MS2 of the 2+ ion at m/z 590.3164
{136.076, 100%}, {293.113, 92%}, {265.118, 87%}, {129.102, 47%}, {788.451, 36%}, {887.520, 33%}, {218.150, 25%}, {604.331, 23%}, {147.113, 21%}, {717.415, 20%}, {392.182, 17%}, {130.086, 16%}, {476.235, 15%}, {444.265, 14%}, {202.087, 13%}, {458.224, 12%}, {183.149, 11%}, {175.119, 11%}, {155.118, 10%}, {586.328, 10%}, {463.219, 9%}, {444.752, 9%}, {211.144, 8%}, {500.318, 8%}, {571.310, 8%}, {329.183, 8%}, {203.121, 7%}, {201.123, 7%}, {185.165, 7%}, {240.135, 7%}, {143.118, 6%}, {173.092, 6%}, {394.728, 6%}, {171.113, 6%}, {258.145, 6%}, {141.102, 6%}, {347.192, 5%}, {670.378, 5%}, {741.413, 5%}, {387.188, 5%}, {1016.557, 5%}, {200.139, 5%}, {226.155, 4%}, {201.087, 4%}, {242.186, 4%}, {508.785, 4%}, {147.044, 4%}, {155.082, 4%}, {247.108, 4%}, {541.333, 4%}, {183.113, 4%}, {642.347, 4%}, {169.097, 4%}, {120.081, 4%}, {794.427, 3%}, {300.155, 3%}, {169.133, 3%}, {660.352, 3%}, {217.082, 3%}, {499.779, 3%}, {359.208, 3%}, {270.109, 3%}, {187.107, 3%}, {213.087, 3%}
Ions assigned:
* 147.113 = y1
* 218.150 = y2
* 347.192 = y3
* 476.235 = y4
* 604.331 = y5
* 717.415 = y6
* 359.208 = y6^2
* 788.451 = y7
* 394.728 = y7^2
* 887.520 = y8
* 444.265 = y8^2
* 1016.557 = y9
* 508.785 = y9^2
* 293.113 = b2
* 392.182 = b3
* 463.219 = b4
* 129.102 = y1-18
* 130.086 = y1-17
* 200.139 = y2-18
* 201.123 = y2-17
* 329.183 = y3-18
* 458.224 = y4-18
* 499.779 = y9-18^2
* 265.118 = a2
* 143.118 = int(VA-28)
* 171.113 = int(VA)
* 173.092 = int(EA-28)
* 201.087 = int(EA)
* 240.135 = int(KE-18)
* 242.186 = int(IK)
* 258.145 = int(KE)
* 300.155 = int(EVA)
* 387.188 = int(KEE)
* 136.076 = Imm-Y
Rank 1: YEVAIKEEAK
Chance of being right: 99%
Elemental formula: C53H86N12O18 | Calculated mass: 1178.6183 Da | Mass error: -0.0 ppm | Share of listed intensity explained: 79% | Protein: Peroxisomal bifunctional enzyme (Ehhadh, Q9DBM2) | Protein's organism: Mus musculus | Measured neutral mass: 1178.618 Da

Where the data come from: The sample comes from Mus musculus. Recorded for this sample: material: kidney mitochondrial membranes; genotype: wild type; health: healthy; time: age 4-5 weeks. The proteins were cleaved with trypsin. Run on Q Exactive HF, fragmented with HCD.